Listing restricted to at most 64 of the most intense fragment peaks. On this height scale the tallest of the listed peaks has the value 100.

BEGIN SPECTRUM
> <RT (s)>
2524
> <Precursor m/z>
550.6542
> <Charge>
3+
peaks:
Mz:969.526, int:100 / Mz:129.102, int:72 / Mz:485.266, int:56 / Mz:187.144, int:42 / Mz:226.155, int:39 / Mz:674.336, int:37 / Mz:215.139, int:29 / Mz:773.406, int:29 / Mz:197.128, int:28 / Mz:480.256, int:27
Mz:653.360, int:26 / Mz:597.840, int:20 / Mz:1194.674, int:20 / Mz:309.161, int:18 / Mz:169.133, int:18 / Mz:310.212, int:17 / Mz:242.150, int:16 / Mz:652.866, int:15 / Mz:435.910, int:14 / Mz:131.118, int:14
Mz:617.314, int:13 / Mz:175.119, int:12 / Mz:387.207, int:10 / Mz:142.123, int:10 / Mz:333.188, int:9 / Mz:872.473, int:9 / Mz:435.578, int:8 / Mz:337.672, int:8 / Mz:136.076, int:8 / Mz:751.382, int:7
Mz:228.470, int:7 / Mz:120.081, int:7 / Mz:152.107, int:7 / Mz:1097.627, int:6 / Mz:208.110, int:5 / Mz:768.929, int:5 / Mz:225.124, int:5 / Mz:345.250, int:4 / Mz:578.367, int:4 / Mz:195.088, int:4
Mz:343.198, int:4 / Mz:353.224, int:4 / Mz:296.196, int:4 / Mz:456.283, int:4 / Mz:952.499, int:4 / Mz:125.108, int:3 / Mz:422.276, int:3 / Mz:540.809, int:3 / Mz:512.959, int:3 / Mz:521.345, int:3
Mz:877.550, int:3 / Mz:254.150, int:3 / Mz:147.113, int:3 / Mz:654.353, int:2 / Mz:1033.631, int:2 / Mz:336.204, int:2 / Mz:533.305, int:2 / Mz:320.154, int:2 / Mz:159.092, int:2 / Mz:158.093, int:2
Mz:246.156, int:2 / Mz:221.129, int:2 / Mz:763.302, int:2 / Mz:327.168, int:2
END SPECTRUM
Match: LTLQPKPVVGHFSAR - near certain, 99%
Modified residues: none
Chemical formula: C76H124N22O19
Monoisotopic mass: 1648.9413 Da
Bond coverage: 13 of 14
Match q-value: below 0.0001
Source protein: Kinesin-like protein KIF18B (KIF18B, Q86Y91)
Protein's organism: Homo sapiens
Observed mass: 1648.941 Da
Stretches of unproven order: L3-Q4
Peak labels: 175.119 [y1 +R] | 246.156 [y2 +A] | 333.188 [y3 +S] | 480.256 [y4 +F] | 617.314 [y5 +H] | 309.161 [y5^2] | 674.336 [y6 +G] | 337.672 [y6^2] | 773.406 [y7 +V] | 387.207 [y7^2] | 872.473 [y8 +V] | 969.526 [y9 +P] | 485.266 [y9^2] | 1097.627 [y10 +K] | 1194.674 [y11 +P] | 597.840 [y11^2] | 768.929 [y14^2 +TLQ] | 512.959 [y14^3] | 215.139 [b2 +LT] | 456.283 [b4 +LQ] | 877.550 [b8] | 1033.631 [b10 +VG] | 158.093 [y1-NH3] | 952.499 [y9-NH3] | 652.866 [y12-H2O^2] | 653.360 [y12-NH3^2] | 197.128 [b2-H2O] | 310.212 [b3-H2O] | 187.144 [a2] | 195.088 [internal-GH] | 226.155 [internal-PK] | 242.150 [internal-LQ] | 296.196 [internal-PVV] | 343.198 [internal-TLQ] | 422.276 [internal-PKPV] | 521.345 [internal-PKPVV] | 578.367 [internal-PKPVVG] | 120.081 [Imm-F]

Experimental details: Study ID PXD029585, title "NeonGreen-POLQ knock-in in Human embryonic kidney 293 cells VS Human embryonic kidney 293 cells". The sample originates from Homo sapiens. Recorded for this sample: strain: HEK-293T; material: nuclear extract; extract: mNeonGreen-Trap immunoprecipitation. The digesting enzyme was trypsin. Instrument: Orbitrap Exploris 480, HCD.